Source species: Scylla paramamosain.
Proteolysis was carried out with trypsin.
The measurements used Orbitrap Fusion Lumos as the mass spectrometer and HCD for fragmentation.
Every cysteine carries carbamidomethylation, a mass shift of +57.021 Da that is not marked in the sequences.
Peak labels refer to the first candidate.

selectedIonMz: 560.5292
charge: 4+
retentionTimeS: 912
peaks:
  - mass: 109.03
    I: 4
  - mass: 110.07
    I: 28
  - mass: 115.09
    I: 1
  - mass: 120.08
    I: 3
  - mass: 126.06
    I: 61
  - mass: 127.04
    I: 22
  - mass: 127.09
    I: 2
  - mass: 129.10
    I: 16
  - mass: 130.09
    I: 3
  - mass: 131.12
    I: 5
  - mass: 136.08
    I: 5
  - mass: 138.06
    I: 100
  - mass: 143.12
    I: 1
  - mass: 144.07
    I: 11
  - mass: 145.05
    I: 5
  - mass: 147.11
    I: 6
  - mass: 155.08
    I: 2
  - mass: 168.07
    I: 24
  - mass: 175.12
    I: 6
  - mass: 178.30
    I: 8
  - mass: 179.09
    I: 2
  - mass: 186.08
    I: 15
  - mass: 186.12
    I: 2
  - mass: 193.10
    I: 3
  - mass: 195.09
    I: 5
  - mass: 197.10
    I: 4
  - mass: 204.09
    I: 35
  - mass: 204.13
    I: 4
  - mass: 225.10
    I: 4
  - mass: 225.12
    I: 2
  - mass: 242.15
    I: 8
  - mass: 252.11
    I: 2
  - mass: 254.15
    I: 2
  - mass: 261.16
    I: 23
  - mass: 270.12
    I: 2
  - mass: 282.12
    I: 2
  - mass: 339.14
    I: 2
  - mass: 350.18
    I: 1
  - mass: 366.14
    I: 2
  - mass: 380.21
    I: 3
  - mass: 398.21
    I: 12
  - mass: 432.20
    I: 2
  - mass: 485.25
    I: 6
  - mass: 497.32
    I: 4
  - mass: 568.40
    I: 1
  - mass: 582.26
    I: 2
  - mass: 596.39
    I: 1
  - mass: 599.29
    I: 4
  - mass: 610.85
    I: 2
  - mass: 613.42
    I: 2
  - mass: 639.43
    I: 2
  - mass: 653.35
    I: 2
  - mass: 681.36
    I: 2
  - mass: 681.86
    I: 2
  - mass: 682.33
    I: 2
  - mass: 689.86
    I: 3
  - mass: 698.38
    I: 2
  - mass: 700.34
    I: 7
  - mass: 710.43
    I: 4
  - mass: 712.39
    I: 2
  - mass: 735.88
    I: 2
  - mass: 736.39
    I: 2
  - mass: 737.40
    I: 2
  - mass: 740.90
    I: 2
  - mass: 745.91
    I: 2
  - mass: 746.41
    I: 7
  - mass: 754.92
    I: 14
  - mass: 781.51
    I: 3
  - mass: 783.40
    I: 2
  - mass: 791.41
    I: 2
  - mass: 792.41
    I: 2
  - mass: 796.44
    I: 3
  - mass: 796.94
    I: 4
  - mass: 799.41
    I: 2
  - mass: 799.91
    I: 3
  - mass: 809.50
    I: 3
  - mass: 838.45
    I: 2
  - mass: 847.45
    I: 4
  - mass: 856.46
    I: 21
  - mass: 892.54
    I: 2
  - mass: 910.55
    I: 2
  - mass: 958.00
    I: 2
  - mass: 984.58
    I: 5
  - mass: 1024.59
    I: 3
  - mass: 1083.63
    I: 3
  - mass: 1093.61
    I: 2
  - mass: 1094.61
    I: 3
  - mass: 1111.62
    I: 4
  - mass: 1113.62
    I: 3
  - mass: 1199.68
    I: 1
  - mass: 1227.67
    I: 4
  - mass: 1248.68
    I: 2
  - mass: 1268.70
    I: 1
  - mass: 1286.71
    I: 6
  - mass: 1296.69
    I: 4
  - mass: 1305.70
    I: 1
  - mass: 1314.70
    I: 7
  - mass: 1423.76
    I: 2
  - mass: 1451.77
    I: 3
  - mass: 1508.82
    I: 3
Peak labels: 147.11 -> y(1), 204.13 -> y(2), 261.16 -> y(3), 398.21 -> y(4), 485.25 -> y(5), 599.29 -> y(6), 700.34 -> y(7), 799.41 -> y(8), 698.38 -> y(13)++, 242.15 -> b(2), 497.32 -> b(4), 596.39 -> b(5), 710.43 -> b(6), 809.50 -> b(7), 910.55 -> b(8), 1024.59 -> b(9), 1111.62 -> b(10), 1248.68 -> b(11), 1305.70 -> b(12), 653.35 -> b(12)++, 681.86 -> b(13)++, 129.10 -> y(1)-H2O, 130.09 -> y(1)-NH3, 186.12 -> y(2)-H2O, 380.21 -> y(4)-H2O, 582.26 -> y(6)-NH3, 682.33 -> y(7)-H2O, 689.86 -> y(13)-NH3++, 225.12 -> b(2)-NH3, 892.54 -> b(8)-H2O, 1093.61 -> b(10)-H2O, 1094.61 -> b(10)-NH3, 568.40 -> a(5), 781.51 -> a(7), 1083.63 -> a(10), 138.06 -> oxonium HexNAc fragment, 144.07 -> oxonium HexNAc fragment, 168.07 -> oxonium HexNAc-2H2O, 186.08 -> oxonium HexNAc-H2O, 204.09 -> oxonium HexNAc, 366.14 -> oxonium HexHexNAc, 754.92 -> Y0++, 856.46 -> Y1++, 958.00 -> Y2++, 1508.82 -> Y0, 195.09 -> internal-HG, 197.10 -> internal-SH-CO, 225.10 -> internal-SH, 252.11 -> internal-HGG, 282.12 -> internal-SHG, 339.14 -> internal-NSH, 110.07 -> immonium H
Likeliest peptide: IQVRVN[Glycan:HexNAc2Hex2]VTNSHGGK, 90%
Chemical formula: C91H155N25O40; Theoretical neutral mass: 2238.0863 Da; Error: +0.6 ppm; Intensity explained: 66%; Backbone bonds with an ion: 12 of 13; Precursor neutral mass: 2238.088 Da; Order not fixed by the main ion series: V3-R4